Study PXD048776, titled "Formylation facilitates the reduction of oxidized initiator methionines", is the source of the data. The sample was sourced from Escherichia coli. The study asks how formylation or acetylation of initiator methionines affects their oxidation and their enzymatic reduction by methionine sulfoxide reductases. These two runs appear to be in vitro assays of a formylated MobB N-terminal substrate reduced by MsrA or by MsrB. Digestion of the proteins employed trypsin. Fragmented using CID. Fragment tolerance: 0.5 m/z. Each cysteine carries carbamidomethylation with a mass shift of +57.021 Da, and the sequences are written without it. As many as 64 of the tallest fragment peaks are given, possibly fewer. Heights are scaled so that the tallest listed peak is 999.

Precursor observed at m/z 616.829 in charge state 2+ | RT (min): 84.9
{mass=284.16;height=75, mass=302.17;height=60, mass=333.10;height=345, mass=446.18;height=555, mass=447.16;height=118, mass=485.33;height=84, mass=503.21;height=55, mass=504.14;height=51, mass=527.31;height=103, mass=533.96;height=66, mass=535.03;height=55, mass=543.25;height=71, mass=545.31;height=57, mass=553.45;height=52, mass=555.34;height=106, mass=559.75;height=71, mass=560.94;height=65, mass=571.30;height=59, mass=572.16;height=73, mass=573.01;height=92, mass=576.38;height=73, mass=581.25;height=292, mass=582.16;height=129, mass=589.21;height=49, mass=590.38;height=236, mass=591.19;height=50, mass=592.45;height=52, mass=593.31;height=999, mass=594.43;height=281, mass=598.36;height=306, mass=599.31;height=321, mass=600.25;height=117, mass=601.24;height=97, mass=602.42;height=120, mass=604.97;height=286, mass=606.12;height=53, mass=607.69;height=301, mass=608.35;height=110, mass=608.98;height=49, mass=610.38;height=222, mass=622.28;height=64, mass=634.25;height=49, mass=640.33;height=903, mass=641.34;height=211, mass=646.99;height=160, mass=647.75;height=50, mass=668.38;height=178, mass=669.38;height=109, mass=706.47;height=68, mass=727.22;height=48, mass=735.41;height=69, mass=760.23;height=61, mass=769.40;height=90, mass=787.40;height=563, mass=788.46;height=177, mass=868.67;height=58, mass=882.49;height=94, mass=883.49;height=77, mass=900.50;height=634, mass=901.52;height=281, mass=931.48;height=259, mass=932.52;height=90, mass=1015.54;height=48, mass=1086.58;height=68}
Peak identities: b3-H2O (284.16), b3 (302.17), y3 (333.10), y4 (446.18), y4 iso1 (447.16), b5 (527.31), y5 (593.31), y5 iso1 (594.43), precursor-H2O 2+ (607.69), b6-H2O (622.28), b6 (640.33), b6 iso1 (641.34), y6 (706.47), b7-H2O (769.40), b7 (787.40), b7 iso1 (788.46), b8-H2O (882.49), b8 (900.50), b8 iso1 (901.52), y8 (931.48), y8 iso1 (932.52), b9 (1015.54), b10 (1086.58)
Candidate: TTVPQIFIDAQ (prob. 99%)
Share of listed intensity explained: 59%; Protein match: Glutaredoxin 3 (grxC, P0AC64); Species: Escherichia coli; Observed mass: 1231.643 Da; Specificity: one end was not made by the enzyme; Order taken from the database: T1-V3, P4-Q5